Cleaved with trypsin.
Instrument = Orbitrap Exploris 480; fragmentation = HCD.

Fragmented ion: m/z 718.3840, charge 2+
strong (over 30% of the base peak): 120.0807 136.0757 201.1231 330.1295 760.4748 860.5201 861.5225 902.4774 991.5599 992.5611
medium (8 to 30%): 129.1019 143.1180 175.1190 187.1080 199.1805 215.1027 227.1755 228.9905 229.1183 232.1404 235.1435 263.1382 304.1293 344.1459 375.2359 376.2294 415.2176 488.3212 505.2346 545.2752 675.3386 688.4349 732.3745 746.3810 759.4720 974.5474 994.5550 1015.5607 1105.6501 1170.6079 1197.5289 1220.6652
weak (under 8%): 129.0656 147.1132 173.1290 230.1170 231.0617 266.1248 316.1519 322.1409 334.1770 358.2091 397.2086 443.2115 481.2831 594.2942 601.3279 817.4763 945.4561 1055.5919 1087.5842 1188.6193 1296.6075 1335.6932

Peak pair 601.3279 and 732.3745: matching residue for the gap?
Here the gap is 131.0466, a match for methionine (M) with its residue mass of 131.0405.

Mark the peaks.
136.0757 = imm(Y), 902.4774 = y8, 175.1190 = y1, 1015.5607 = y9, 304.1293 = b3-H2O, 732.3745 = y6, 375.2359 = y3, 322.1409 = b3, 358.2091 = y3-NH3, 601.3279 = y5

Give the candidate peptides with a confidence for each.
ASYVLGIMPESLR
Est. probability: 0.99
Close rivals: none